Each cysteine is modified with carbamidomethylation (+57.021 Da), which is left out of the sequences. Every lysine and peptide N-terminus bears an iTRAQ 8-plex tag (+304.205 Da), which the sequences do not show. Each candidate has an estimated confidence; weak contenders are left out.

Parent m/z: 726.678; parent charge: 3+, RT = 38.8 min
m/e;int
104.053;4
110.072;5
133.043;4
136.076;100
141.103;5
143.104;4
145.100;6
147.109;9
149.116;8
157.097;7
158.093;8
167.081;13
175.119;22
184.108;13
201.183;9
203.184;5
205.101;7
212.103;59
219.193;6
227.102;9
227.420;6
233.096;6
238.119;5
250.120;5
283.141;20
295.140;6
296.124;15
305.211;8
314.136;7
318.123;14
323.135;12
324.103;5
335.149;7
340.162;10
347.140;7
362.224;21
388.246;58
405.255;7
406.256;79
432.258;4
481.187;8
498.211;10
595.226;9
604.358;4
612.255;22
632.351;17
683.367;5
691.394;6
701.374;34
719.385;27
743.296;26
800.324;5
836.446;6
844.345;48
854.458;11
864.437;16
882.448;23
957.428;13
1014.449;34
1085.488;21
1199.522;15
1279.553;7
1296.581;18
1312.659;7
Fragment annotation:
104.053  immonium M
133.043  immonium C(cam)
136.076  immonium Y
158.093  y1-NH3
175.119  y1
184.108  internal PN-CO
205.101  internal TM-CO
212.103  internal PN
227.102  internal PE
233.096  internal TM
283.141  internal PNA
296.124  internal PES-H2O
305.211  whole tag
314.136  internal PES
318.123  y2-NH3
324.103  internal YC
335.149  y2
340.162  internal PNAG
347.140  internal TMN
406.256  b1
481.187  y3-NH3
498.211  y3
595.226  y4-NH3
604.358  a3
612.255  y4
632.351  b3
691.394  a4
701.374  b4-H2O
719.385  b4
743.296  y5
844.345  y6
854.458  a5
864.437  b5-H2O
882.448  b5
957.428  y7
1014.449  y8
1085.488  y9
1199.522  y10
1279.553  y11-NH3
1296.581  y11
Shortlist:
* TPESYPNAGLTMNYCR, 99%
PTMs: only the fixed ones; Bond coverage: 14 of 15; From protein: Plasminogen (PLG, Q7M323); Organism: Capra hircus; Observed mass: 2177.012 Da; Order not fixed by the main ion series: P2-E3

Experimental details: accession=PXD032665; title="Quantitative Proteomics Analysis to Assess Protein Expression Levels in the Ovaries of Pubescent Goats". The sample derives from Capra hircus. The sample: strain: Anhui white goat; material: ovary; itraq mix: prepubertal and pubertal ovaries. The protease used was trypsin. Instrument used: Q Exactive HF.